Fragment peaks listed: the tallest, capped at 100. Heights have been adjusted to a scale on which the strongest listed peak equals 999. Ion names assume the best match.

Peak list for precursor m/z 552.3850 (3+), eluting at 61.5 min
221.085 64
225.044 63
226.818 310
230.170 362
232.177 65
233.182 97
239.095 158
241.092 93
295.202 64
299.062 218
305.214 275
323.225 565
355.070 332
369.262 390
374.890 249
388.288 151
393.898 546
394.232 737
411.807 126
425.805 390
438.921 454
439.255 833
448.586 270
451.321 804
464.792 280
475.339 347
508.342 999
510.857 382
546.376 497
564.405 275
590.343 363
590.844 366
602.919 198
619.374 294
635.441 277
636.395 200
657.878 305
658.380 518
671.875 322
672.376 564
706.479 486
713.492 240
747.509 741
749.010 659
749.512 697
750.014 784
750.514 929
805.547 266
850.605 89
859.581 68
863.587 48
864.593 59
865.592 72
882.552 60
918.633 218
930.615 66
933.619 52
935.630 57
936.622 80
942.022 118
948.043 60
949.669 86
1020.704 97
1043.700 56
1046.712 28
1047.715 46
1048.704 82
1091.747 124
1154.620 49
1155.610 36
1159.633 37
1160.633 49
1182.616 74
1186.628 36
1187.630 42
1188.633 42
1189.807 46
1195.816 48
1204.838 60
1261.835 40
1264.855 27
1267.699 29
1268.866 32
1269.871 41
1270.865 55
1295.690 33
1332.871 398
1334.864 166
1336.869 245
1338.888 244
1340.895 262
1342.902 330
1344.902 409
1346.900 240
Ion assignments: 451.32 -> y1, 564.41 -> y2, 635.44 -> y3, 706.48 -> y4, 805.55 -> y5, 918.63 -> y6, 369.26 -> b1++, 850.61 -> b2, 425.81 -> b2++, 949.67 -> b3, 475.34 -> b3++, 1020.70 -> b4, 510.86 -> b4++, 1091.75 -> b5, 546.38 -> b5++, 1204.84 -> b6, 602.92 -> b6++, 305.21 -> cleaved tag
Possible identities:
* [TMTpro]-K[TMTpro]IVAAIK[TMTpro] [45%]
* [TMTpro]-K[TMTpro]LVAAIK[TMTpro] [45%]
* [TMTpro]-K[TMTpro]LVAALK[TMTpro] [5%]
Measured neutral mass: 1654.133 Da

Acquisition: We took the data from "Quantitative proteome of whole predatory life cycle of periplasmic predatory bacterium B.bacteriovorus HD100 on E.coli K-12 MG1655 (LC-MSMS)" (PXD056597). Sample species: Bdellovibrio bacteriovorus HD100. Sample conditions: strain: HD100 and K-12 MG1655; material: cell pellet; genotype: wild type; medium: Ca/HEPES buffer. Protein digestion was performed with trypsin. Mass spectrometer: Orbitrap Fusion Lumos.